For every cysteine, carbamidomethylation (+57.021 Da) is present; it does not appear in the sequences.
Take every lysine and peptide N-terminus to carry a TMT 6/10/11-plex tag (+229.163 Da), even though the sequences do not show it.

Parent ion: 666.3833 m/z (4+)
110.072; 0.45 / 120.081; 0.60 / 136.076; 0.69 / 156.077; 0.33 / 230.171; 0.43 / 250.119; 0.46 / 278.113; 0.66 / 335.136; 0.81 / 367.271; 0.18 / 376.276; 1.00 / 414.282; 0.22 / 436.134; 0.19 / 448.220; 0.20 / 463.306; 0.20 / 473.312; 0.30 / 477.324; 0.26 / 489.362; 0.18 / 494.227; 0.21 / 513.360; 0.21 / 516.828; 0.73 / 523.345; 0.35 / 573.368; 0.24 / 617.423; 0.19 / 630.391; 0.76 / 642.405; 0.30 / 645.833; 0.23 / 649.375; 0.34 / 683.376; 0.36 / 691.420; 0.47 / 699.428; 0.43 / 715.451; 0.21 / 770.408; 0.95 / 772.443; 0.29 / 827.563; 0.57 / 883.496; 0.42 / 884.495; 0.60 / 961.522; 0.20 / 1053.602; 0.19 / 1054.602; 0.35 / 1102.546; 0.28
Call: LVAEGFDSANGINISPDKK, 99%
Calculated mass: 2661.4946 Da
Explained intensity: 35%
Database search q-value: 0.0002
Protein match: Serum paraoxonase/arylesterase 2 (Pon2, Q6AXM8)
Observed mass: 2661.504 Da
Residues whose order the peaks leave open: L1-A3, F6-D7, S8-N10, G11-I12, P16-D17
Peaks accounted for: 120.081 = imm(F) | 230.171 = whole tag | 367.271 = y2^2+ | 376.276 = y1 | 473.312 = y4^2+ | 513.360 = b3 | 516.828 = y5^2+ | 573.368 = y6^2+ | 630.391 = y7^2+ | 642.405 = b4 | 699.428 = b5 | 715.451 = y9^2+ | 961.522 = b7

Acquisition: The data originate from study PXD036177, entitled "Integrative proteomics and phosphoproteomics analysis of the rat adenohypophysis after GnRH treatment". Source species: Rattus norvegicus. Experimental condition: material: adenohypophysis; multiplexed conditions: negative control and GnRH (gonadorelin) treated. The protease here was trypsin. Measured on Q Exactive HF (HCD).